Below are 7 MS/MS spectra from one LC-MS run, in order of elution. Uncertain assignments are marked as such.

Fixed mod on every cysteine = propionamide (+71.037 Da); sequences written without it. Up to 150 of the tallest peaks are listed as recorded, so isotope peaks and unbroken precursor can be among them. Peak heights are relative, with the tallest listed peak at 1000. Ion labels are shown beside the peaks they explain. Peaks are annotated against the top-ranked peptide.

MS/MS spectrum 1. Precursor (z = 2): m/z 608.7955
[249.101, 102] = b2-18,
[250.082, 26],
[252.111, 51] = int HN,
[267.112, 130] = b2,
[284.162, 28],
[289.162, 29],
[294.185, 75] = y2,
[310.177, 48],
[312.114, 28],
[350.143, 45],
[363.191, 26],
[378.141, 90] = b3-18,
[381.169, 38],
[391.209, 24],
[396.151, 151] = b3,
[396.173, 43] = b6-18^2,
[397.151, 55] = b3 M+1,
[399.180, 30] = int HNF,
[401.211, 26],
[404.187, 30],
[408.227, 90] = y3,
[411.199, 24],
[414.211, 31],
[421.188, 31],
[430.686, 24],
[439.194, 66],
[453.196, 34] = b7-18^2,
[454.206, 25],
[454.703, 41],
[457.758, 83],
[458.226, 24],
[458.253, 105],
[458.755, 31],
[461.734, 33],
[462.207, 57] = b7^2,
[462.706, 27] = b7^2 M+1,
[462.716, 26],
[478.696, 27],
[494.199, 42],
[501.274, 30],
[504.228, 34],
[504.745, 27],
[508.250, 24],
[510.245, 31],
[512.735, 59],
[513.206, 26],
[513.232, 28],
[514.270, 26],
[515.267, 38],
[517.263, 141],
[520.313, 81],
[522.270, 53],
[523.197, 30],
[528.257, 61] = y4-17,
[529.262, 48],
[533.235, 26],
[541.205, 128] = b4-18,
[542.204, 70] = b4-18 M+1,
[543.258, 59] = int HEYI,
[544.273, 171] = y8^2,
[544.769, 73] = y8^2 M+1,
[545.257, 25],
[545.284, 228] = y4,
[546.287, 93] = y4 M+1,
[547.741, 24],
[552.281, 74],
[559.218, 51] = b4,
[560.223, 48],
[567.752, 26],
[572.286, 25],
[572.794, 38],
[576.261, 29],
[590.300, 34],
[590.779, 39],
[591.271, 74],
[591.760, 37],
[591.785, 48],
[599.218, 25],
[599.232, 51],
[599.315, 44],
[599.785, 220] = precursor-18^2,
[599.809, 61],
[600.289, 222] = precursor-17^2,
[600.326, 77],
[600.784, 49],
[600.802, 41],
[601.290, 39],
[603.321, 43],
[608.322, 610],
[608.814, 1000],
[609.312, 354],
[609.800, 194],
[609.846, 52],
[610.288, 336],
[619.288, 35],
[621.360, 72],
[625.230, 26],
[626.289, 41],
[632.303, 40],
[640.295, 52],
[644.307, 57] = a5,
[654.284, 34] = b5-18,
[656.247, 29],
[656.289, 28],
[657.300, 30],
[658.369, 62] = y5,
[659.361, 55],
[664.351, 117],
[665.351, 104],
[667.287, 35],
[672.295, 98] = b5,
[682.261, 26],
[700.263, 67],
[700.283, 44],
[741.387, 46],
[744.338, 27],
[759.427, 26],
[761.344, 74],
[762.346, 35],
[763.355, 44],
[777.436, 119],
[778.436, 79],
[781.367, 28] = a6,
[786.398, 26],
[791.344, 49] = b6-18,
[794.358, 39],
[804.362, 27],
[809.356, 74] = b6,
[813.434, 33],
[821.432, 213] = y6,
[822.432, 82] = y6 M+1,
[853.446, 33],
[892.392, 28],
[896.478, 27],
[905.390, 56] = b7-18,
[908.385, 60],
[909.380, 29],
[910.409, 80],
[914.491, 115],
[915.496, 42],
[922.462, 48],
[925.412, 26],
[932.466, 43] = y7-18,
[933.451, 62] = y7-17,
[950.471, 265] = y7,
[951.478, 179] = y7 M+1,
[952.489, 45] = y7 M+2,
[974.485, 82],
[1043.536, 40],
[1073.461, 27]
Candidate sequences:
* EHEYIHNFK	almost certain, 99%
Calculated monoisotopic mass: 1215.5673 Da
Intensity explained: 34%
Precursor neutral mass: 1215.576 Da

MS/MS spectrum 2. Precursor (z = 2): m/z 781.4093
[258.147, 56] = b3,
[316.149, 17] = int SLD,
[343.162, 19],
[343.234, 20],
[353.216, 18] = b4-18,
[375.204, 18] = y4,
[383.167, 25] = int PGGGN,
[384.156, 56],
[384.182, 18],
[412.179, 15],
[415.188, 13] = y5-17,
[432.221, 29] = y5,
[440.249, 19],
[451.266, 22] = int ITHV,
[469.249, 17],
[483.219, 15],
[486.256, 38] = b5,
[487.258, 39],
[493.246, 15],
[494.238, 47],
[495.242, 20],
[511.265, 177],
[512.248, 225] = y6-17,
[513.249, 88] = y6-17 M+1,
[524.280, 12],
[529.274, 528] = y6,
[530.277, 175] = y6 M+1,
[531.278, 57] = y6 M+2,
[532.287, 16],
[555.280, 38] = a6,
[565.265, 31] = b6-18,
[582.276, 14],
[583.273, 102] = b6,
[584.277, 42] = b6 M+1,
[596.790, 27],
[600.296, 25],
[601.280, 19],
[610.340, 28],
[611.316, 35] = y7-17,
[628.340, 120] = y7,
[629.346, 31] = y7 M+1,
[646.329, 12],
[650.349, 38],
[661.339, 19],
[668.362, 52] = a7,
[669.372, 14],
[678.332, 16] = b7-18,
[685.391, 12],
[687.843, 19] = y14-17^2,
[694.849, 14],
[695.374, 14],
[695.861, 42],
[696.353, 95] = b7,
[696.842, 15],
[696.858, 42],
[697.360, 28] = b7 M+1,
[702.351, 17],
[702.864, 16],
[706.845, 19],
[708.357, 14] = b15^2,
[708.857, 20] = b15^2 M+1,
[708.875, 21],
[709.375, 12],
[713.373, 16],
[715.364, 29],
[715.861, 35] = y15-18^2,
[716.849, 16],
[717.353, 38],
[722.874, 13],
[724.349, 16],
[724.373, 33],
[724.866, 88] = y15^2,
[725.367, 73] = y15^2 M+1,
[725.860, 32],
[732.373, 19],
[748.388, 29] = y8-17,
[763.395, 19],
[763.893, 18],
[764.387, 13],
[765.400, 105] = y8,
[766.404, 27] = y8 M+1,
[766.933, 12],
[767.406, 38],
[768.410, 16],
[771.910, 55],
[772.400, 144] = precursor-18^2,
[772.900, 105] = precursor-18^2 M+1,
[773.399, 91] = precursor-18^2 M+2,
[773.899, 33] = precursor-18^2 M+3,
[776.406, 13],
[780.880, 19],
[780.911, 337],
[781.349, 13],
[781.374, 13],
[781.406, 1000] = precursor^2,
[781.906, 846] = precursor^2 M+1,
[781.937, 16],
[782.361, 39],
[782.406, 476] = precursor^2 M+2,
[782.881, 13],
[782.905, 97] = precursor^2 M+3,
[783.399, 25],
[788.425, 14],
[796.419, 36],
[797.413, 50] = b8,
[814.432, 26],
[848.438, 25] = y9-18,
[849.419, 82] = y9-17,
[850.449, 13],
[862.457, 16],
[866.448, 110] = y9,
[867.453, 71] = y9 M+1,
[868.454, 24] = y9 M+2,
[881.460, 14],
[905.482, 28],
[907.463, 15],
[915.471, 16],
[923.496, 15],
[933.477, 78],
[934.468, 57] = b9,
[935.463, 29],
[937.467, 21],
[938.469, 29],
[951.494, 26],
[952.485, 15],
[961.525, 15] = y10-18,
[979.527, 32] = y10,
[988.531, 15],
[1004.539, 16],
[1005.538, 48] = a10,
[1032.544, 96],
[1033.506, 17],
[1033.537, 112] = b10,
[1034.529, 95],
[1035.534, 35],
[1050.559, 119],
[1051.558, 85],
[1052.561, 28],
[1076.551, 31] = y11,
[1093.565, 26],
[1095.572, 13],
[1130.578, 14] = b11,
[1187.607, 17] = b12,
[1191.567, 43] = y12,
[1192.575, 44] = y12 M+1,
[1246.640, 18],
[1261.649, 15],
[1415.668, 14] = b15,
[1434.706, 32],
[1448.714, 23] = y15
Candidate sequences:
* IGSLDN(-17.03)ITHVPGGGNK	about even, 55%
* IGSLDNITHVPGGGN(-17.03)K	less likely, 10%
Precursor neutral mass: 1560.804 Da

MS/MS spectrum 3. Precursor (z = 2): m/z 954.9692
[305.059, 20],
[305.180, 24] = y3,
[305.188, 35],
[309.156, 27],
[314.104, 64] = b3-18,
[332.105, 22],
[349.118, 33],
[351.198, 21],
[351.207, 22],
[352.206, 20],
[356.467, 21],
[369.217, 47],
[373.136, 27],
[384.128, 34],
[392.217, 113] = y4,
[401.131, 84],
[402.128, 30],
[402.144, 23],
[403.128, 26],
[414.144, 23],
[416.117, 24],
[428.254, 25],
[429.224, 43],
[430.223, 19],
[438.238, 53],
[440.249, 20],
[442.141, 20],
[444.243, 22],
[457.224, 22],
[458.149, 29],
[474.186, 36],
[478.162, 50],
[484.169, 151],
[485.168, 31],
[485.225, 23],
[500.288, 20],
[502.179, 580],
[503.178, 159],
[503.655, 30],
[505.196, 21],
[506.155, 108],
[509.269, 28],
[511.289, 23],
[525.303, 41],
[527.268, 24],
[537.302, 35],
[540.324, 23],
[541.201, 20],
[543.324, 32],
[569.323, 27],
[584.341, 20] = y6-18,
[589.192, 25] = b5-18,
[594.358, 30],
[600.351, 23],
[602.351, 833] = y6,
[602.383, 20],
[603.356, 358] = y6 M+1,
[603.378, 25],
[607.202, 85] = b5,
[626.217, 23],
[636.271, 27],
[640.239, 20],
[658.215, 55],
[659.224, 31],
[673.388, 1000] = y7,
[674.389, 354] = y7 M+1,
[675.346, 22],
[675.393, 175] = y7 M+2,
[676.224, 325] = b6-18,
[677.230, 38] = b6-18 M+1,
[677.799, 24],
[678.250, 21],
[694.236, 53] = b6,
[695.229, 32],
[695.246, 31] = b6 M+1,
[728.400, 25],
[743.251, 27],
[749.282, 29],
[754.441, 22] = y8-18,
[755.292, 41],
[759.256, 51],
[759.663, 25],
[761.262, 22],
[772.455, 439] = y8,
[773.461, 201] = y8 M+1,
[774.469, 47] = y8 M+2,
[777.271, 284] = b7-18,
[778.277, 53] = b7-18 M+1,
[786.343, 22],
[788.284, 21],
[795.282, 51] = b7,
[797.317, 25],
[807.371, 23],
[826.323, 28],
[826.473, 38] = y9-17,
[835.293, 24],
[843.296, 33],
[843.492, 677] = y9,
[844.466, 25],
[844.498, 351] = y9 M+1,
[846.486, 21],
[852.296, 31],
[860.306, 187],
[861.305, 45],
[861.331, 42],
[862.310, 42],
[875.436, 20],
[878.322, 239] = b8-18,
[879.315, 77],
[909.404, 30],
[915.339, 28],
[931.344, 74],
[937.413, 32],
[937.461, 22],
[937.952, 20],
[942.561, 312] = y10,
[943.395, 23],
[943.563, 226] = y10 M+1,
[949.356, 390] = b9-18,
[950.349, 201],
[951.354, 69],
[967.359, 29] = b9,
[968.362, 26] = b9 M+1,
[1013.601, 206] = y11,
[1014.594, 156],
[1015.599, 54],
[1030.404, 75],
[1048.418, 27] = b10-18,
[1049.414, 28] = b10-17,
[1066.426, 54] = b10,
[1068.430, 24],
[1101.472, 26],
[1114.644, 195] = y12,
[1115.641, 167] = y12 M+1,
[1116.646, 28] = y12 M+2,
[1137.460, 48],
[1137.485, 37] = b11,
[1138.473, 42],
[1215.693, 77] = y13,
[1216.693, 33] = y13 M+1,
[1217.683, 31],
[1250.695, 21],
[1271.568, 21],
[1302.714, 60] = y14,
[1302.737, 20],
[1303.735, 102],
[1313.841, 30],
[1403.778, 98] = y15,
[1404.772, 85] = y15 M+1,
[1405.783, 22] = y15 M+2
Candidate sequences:
* (+43.01)-SSNCTSTTAVAVAPLSASK	highly likely, 85%
Calculated monoisotopic mass: 1907.9259 Da
Intensity explained: 63%
Precursor neutral mass: 1907.924 Da

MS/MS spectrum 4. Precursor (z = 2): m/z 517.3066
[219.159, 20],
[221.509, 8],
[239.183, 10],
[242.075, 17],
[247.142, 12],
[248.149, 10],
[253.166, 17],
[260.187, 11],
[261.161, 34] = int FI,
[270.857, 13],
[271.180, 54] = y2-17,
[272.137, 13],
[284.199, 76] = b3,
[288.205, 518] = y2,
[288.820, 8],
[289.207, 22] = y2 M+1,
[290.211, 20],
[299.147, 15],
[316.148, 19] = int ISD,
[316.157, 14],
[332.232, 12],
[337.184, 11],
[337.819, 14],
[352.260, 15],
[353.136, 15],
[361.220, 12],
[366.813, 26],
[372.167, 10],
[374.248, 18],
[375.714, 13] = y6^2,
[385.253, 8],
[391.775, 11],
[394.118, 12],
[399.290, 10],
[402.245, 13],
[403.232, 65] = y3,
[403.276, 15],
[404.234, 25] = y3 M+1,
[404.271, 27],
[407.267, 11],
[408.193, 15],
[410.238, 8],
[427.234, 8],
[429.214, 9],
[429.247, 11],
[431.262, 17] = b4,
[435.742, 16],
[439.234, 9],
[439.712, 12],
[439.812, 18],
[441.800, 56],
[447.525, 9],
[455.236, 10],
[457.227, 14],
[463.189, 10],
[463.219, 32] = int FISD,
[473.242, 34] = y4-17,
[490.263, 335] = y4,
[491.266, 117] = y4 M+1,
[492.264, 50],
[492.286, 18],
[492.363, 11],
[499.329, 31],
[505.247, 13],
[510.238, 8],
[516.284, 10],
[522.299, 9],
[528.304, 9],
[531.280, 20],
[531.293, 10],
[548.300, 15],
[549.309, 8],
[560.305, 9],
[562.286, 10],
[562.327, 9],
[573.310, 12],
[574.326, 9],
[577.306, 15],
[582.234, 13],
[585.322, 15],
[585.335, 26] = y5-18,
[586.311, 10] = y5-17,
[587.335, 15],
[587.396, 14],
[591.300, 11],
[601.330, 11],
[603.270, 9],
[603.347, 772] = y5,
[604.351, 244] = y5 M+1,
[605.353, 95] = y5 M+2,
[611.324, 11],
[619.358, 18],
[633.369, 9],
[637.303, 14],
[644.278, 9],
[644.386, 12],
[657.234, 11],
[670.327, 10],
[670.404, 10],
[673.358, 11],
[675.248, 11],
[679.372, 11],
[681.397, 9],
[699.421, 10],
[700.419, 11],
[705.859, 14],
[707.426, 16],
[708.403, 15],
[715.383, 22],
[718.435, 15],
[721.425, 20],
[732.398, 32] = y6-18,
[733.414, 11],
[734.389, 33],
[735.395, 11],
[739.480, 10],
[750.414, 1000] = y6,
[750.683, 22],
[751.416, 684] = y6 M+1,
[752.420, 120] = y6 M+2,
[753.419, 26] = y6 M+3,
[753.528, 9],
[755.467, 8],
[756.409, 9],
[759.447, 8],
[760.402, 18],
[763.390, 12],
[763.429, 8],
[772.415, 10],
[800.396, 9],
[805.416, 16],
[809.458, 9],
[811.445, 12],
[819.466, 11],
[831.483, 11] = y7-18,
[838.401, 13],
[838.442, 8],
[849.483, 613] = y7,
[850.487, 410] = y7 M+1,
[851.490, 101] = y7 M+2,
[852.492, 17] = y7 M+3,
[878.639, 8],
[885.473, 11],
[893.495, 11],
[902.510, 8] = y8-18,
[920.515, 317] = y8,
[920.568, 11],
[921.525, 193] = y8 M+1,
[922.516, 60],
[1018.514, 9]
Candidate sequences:
* LAVFISDIR	almost certain, 99%
Calculated monoisotopic mass: 1032.5968 Da
Intensity explained: 79%
Precursor neutral mass: 1032.599 Da

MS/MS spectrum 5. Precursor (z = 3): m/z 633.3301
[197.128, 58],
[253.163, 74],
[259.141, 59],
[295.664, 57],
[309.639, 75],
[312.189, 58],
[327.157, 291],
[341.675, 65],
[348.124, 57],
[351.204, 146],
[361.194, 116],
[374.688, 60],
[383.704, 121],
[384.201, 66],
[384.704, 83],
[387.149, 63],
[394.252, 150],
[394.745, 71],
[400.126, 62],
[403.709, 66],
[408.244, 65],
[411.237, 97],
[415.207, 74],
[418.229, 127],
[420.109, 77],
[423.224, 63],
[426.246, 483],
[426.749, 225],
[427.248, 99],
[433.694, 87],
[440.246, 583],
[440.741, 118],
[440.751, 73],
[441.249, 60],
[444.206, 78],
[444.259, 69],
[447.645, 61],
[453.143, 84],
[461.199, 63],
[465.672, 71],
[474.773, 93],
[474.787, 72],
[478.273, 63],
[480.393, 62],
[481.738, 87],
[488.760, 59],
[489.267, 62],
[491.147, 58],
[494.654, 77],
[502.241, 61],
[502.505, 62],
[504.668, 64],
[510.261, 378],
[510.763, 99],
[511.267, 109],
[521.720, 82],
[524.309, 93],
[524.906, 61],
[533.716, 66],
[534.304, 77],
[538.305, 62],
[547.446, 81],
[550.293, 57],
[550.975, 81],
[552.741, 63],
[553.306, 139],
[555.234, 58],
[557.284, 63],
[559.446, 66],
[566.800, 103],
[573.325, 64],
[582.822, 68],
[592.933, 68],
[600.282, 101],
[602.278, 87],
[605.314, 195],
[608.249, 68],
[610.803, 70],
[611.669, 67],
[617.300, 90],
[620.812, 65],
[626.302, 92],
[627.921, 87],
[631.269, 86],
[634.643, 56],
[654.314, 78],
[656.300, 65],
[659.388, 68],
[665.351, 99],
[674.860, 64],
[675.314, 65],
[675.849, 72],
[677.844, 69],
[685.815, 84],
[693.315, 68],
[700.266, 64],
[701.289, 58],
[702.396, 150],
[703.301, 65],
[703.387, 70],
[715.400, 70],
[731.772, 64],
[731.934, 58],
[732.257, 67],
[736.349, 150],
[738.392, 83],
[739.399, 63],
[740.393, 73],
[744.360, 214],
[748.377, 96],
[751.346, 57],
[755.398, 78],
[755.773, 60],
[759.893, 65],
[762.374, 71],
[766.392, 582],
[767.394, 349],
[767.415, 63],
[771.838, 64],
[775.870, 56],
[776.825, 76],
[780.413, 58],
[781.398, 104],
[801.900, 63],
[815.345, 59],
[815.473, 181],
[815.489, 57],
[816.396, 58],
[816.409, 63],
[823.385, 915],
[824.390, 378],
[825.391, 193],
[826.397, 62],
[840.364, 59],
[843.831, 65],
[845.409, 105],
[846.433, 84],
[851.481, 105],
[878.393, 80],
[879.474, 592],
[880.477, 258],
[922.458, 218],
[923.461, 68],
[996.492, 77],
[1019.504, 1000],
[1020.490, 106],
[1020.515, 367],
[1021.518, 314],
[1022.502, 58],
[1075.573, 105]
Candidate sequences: not identified
Precursor neutral mass: 1896.968 Da

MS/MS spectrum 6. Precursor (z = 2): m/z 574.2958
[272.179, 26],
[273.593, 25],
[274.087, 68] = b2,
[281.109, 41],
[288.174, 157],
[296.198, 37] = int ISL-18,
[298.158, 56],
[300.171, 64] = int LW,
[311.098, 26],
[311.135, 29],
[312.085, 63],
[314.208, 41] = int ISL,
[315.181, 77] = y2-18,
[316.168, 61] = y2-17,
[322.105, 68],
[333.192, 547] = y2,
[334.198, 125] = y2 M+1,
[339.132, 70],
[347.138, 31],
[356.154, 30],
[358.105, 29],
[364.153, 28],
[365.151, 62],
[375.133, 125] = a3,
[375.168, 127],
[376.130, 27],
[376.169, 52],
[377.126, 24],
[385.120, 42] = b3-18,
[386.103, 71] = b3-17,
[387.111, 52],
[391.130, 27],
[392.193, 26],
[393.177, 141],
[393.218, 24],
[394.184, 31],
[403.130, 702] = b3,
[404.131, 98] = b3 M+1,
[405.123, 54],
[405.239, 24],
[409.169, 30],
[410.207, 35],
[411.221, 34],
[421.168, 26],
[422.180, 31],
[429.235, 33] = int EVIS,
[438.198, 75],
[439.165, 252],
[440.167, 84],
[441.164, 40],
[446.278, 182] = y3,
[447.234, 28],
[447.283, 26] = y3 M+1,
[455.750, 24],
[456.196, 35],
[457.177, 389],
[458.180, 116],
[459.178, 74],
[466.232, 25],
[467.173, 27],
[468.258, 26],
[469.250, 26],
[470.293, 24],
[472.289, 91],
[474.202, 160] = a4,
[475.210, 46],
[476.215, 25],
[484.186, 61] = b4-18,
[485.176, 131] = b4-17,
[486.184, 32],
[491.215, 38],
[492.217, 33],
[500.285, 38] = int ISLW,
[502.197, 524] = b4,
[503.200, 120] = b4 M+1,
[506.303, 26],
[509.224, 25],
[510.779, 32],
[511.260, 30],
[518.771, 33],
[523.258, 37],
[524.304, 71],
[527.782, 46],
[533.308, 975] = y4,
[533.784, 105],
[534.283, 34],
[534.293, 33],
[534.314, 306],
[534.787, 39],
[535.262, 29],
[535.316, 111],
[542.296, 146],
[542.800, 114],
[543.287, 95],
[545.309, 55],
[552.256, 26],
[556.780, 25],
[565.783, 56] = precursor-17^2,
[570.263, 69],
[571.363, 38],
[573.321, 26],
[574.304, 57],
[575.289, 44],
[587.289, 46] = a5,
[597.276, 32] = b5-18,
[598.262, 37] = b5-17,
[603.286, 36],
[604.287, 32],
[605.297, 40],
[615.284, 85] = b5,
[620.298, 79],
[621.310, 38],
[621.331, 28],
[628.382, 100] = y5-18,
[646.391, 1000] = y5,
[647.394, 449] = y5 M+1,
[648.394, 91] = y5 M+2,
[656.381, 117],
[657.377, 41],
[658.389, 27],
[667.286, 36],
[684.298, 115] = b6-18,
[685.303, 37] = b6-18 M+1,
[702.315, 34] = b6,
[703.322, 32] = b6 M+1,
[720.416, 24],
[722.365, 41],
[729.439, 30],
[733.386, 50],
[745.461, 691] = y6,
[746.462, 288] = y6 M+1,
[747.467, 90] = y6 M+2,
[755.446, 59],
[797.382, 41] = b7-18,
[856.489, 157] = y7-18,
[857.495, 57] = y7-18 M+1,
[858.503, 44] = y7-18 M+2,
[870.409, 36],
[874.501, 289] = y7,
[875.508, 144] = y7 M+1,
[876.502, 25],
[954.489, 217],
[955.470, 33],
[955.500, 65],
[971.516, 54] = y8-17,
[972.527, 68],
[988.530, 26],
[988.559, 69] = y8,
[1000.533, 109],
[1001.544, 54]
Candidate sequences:
* (+27.99)-MNEVISLWK	more likely than not, 80%
Precursor neutral mass: 1146.577 Da

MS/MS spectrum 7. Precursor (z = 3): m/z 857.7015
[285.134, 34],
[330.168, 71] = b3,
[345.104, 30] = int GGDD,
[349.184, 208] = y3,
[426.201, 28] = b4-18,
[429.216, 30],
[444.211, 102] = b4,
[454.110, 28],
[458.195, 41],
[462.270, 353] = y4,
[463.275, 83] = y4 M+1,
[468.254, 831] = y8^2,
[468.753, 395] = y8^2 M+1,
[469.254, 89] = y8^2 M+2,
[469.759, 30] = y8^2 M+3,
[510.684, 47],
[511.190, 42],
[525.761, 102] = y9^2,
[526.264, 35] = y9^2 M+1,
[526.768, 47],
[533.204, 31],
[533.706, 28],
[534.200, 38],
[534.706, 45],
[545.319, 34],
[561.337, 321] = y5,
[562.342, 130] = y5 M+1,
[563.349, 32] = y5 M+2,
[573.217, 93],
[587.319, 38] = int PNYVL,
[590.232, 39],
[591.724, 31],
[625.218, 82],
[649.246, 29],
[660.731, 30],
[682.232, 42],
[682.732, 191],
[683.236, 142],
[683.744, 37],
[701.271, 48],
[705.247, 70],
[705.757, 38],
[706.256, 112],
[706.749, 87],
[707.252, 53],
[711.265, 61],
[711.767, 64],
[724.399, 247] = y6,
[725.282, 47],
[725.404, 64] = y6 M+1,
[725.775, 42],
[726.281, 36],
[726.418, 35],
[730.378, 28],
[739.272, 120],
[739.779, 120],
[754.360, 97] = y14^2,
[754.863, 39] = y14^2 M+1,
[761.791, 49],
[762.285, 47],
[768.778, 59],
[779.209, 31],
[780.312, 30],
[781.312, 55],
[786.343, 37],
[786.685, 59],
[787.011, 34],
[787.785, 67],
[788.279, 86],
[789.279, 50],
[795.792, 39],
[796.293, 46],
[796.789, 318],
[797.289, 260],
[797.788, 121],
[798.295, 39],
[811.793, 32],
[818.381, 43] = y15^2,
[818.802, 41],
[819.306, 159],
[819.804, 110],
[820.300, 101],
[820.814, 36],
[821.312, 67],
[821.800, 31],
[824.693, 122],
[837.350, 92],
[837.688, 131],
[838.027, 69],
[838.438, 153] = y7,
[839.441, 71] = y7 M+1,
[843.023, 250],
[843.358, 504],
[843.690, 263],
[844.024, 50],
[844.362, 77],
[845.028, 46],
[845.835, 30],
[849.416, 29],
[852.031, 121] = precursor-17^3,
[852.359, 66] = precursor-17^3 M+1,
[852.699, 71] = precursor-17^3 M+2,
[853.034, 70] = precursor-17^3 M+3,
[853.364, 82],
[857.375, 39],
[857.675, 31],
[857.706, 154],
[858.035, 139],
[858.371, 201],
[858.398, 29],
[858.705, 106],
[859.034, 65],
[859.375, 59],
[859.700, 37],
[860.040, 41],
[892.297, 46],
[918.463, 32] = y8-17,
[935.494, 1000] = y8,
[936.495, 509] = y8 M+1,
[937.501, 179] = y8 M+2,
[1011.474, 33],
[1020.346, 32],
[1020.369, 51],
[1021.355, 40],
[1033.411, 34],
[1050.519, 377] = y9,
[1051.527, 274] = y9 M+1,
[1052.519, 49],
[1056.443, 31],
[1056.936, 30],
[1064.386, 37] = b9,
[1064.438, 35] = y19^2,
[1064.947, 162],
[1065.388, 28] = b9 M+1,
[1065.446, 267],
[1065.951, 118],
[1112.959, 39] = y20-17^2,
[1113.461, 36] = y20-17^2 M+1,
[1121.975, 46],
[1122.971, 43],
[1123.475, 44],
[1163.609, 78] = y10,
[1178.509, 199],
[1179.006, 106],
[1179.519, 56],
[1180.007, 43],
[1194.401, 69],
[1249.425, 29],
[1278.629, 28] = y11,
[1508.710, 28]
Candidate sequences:
* TDLNPDNLQGGDDLDPNYVLSSR and an iron(III) ion in place of three protons (+52.911 Da), position not fixed by the fragments	highly likely, 90%
Precursor neutral mass: 2570.083 Da

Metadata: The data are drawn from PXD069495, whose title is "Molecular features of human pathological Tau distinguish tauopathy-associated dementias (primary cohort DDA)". The sample was prepared from Homo sapiens. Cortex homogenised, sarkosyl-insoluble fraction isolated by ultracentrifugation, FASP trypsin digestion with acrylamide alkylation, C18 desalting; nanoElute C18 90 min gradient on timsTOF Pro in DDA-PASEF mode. Digest: trypsin. The peptides were measured on timsTOF Pro.